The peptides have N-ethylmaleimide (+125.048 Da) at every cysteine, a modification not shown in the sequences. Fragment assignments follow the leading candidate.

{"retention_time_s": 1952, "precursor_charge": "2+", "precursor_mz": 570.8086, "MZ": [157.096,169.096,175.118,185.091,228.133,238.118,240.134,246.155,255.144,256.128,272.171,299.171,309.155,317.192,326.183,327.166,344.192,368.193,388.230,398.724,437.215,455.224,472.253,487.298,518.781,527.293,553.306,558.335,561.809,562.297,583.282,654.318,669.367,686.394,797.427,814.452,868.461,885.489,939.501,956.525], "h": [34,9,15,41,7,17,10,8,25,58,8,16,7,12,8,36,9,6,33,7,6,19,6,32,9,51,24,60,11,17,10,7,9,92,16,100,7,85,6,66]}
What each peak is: 175.118 y1, 246.155 y2, 317.192 y3, 398.724 y9-NH3++, 561.809 p-H2O++, 562.297 p-NH3++
Ranking:
- AQGAPAAGSLAAR (probable)
Mods: none; Formula: C47H81N17O16; Calculated monoisotopic mass: 1139.6047 Da; Precursor error: -1.8 ppm; Intensity explained: 7%; Backbone bonds with an ion: 3 of 12; Measured neutral mass: 1139.603 Da

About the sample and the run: Species listed for the study: Yarrowia lipolytica and Rhodotorula toruloides. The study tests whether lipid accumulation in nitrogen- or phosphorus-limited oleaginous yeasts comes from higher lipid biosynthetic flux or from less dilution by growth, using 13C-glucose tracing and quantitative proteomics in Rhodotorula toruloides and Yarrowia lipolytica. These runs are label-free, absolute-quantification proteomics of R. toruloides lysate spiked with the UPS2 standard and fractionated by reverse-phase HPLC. Sample conditions: strain: IFO0880; material: cells; method: label-free data-dependent acquisition, Orbitrap Fusion Lumos. The enzyme used for digestion was trypsin. How were the ions fragmented? By HCD.